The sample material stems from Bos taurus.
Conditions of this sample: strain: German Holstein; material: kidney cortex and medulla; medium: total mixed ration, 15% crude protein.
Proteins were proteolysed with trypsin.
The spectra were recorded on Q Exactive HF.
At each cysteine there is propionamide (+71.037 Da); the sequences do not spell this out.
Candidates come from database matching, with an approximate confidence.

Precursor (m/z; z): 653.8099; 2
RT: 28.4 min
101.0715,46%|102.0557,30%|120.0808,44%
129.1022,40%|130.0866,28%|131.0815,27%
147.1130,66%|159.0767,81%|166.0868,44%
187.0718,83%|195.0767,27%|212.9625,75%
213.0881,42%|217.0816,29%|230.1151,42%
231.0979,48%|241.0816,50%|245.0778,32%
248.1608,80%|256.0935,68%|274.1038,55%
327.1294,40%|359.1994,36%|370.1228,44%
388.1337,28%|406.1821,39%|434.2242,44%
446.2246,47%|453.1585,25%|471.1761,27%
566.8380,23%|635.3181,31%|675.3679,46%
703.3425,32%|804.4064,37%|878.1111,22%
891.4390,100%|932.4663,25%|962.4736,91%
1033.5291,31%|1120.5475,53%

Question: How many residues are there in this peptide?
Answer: 13 amino acid residues.

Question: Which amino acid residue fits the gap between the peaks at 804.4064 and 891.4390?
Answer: The residue matching the gap of 87.0326 is serine (S), residue mass 87.0320.

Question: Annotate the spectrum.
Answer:
- y1 +K, 147.11
- y2 +T, 248.16
- y4 +AD, 434.22
- y6 +IQ, 675.37
- y7 +E, 804.41
- y8 +S, 891.44
- y8++, 446.22
- y9 +A, 962.47
- y11 +SA, 1120.55
- b2 +GE, 187.07
- b3 +S, 274.10
- y1-H2O, 129.10
- y1-NH3, 130.09
- b3-H2O, 256.09
- b4-H2O, 327.13
- a2, 159.08
- internal ES, 217.08
- internal SAA, 230.12
- imm Q, 101.07
- imm E, 102.06

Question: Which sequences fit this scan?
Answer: GESAASEIQADTK
Reliability: confident

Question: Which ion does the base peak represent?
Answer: m/z 891.4390 represents y8, namely the last 8 residues (SEIQADTK), charge 1+.

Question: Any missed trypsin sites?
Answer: None were missed.

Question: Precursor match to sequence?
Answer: +0.3 ppm, based on a calculated m/z of 653.8097.